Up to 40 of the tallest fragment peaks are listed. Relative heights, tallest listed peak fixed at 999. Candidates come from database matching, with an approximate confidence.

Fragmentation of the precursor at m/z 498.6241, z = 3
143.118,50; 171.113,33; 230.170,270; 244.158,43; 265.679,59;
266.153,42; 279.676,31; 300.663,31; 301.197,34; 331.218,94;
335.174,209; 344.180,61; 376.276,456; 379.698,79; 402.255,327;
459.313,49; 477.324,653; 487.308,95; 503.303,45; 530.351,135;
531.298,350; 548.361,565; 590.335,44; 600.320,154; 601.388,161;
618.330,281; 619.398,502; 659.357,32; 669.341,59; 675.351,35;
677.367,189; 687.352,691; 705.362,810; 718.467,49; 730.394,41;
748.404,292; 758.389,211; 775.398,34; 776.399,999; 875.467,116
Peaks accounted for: 776.40 [b6], 705.36 [b5], 687.35 [b5-H2O], 477.32 [y2], 548.36 [y3], 619.40 [y4], 376.28 [y1], 531.30 [b3], 402.26 [b2], 748.40 [a6], 618.33 [b4], 230.17 [tag ion], 758.39 [b6-H2O], 677.37 [a5], 601.39 [y4-H2O], 600.32 [b4-H2O], 530.35 [y3-H2O], 875.47 [b7], 331.22 [b1], 265.68 [y3-H2O²⁺], 143.12 [internal AV-CO], 459.31 [y2-H2O], 718.47 [y5], 503.30 [a3], 590.34 [a4], 301.20 [y4-H2O²⁺], 171.11 [internal AV]
Peptide call: (tmt)-TAESSAVAATK(tmt) (99%)
Modified residues: a TMT 6/10/11-plex tag on the N-terminus and a TMT 6/10/11-plex tag on K11
Calculated mass: 1492.8503 Da
Error: +0.1 ppm
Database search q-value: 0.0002
Stretches of unproven order: none

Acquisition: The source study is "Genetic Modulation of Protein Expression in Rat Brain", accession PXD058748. Taxon: Rattus norvegicus. Sample details: material: whole brain. Protease: trypsin. Note that the data were acquired on Orbitrap Fusion with HCD fragmentation.